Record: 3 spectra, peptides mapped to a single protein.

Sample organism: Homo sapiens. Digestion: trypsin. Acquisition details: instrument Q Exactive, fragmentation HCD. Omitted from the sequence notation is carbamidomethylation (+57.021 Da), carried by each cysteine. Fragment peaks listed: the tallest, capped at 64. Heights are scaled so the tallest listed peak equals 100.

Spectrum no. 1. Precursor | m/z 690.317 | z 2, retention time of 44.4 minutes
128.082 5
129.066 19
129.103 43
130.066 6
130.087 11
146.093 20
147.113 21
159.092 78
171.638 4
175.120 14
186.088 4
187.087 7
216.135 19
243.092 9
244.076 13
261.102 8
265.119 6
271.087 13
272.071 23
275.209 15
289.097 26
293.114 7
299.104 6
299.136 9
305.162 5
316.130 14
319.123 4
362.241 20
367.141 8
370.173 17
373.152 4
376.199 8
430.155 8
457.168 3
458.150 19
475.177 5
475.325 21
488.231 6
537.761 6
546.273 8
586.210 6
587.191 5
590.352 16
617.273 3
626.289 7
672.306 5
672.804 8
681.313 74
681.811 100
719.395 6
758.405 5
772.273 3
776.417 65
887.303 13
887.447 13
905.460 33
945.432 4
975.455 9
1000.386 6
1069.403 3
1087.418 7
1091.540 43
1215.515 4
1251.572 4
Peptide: QCWEGEDLSKK
Estimated probability: 0.99
Ion assignments: y1-H2O = 129.103 | y1-NH3 = 130.087 | y1 = 147.113 | immonium W = 159.092 | internal SK = 216.135 | a2 = 261.102 | b2-H2O = 271.087 | b2-NH3 = 272.071 | y2 = 275.209 | b2 = 289.097 | internal WE = 316.130 | y3 = 362.241 | internal WEG = 373.152 | b3-H2O = 457.168 | b3-NH3 = 458.150 | b3 = 475.177 | y4 = 475.325 | y9-NH3++ = 537.761 | y9++ = 546.273 | b4-H2O = 586.210 | b4-NH3 = 587.191 | y5 = 590.352 | y10++ = 626.289 | precursor-H2O++ = 681.313 | precursor-NH3++ = 681.811 | y6 = 719.395 | y7-H2O = 758.405 | b6-H2O = 772.273 | y7 = 776.417 | b7-H2O = 887.303 | y8-H2O = 887.447 | y8 = 905.460 | b8-H2O = 1000.386 | b9-H2O = 1087.418 | y9 = 1091.540 | b10-H2O = 1215.515 | y10 = 1251.572

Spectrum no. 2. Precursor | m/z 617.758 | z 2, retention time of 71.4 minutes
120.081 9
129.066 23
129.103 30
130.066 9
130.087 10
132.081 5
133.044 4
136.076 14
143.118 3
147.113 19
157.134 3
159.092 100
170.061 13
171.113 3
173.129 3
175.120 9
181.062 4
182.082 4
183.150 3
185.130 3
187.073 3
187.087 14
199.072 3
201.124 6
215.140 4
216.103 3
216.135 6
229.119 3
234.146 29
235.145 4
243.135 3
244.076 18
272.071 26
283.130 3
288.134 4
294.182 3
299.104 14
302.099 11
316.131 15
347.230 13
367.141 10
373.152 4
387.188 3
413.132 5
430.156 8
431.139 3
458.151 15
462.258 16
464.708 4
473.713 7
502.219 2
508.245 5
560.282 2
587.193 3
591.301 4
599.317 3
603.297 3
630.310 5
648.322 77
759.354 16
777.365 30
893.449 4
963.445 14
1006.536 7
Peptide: [-17.0265]-QCWEGEDLSK
Estimated probability: 0.99
Ion assignments: y1-H2O = 129.103 | y1-NH3 = 130.087 | immonium C(cam) = 133.044 | y1 = 147.113 | immonium W = 159.092 | internal LS-CO = 173.129 | internal EG = 187.073 | internal LS = 201.124 | y2-H2O = 216.135 | internal DL = 229.119 | y2 = 234.146 | a2 = 244.076 | b2 = 272.071 | internal WE-CO = 288.134 | internal GED = 302.099 | internal WE = 316.131 | y3 = 347.230 | internal WEG = 373.152 | a3 = 430.156 | b3 = 458.151 | y4 = 462.258 | y8-NH3++ = 473.713 | b4 = 587.193 | y5 = 591.301 | y6-H2O = 630.310 | y6 = 648.322 | y7-H2O = 759.354 | y7 = 777.365 | y8 = 963.445

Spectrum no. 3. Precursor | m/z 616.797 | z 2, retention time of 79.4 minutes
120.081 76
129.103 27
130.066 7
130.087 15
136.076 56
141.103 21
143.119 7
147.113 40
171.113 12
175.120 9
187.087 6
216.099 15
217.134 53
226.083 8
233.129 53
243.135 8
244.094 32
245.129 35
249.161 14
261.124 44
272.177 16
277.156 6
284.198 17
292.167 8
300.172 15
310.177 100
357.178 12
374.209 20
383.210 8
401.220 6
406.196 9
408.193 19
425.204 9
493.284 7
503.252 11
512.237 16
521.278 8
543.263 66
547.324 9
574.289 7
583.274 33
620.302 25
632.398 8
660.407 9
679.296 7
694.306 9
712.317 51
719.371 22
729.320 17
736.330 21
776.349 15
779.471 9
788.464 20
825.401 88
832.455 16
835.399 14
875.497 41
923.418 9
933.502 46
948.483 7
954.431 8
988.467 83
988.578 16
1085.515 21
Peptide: FPYLEASDYK
Estimated probability: 0.99
Ion assignments: immonium F = 120.081 | y1-H2O = 129.103 | y1-NH3 = 130.087 | immonium Y = 136.076 | y1 = 147.113 | a2 = 217.134 | internal PY-CO = 233.129 | internal LE = 243.135 | b2 = 245.129 | internal YL-CO = 249.161 | internal PY = 261.124 | internal YL = 277.156 | y2-H2O = 292.167 | y2 = 310.177 | internal PYL = 374.209 | internal YLE = 406.196 | b3 = 408.193 | y3 = 425.204 | a4 = 493.284 | internal PYLE = 503.252 | y4 = 512.237 | b4 = 521.278 | y9++ = 543.263 | internal PYLEA = 574.289 | y5 = 583.274 | y6-H2O = 694.306 | y6 = 712.317 | y7 = 825.401 | b8 = 923.418 | y8 = 988.467 | y9 = 1085.515

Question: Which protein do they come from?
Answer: Interleukin-13 receptor subunit alpha-2 (IL13RA2, Q14627).

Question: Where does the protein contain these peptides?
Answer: FPYLEASDYK (199-208), QCWEGEDLSK (329-338), QCWEGEDLSKK (329-339).

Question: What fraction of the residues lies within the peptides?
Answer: 6%, that is 21 of 380 residues.